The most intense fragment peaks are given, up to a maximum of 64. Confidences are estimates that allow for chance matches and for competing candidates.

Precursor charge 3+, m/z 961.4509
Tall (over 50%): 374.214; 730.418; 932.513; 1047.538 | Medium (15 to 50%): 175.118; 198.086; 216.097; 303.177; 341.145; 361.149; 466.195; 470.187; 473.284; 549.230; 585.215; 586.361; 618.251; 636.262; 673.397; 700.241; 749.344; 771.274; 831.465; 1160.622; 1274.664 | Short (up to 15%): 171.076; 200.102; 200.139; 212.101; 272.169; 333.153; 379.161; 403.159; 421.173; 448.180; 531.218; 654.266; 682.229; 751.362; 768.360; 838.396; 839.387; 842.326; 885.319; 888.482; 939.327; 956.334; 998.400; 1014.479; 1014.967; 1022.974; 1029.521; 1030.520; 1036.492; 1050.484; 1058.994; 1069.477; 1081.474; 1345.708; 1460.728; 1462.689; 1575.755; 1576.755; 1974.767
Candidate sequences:
1) [Carbamidomethyl]-ASYSTSIAPNEEDDANLDTTGSLVAQR (confidence 75%)
Neutral mass: 2881.331 Da
Peaks accounted for: y1 175.118, b2-H2O 198.086, int. AQ 200.102, int. PN 212.101, b2 216.097, y2 303.177, int. PNE 341.145, b3-H2O 361.149, y3 374.214, b3 379.161, b4-H2O 448.180, b4 466.195, int. PNEE 470.187, y4 473.284, b5-H2O 549.230, int. PNEED 585.215, y5 586.361, b6-H2O 636.262, b6 654.266, y6 673.397, int. PNEEDD 700.241, y7 730.418, b7-H2O 749.344, y8 831.465, b8 838.396, y9 932.513, y19(2+) 1022.974, y10-H2O 1029.521, y10-NH3 1030.520, y10 1047.538, y11 1160.622, y12 1274.664, y13 1345.708, y14 1460.728, y15 1575.755, y15 iso1 1576.755

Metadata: The sample analysed here came from Arabidopsis thaliana. The enzyme used for digestion was trypsin.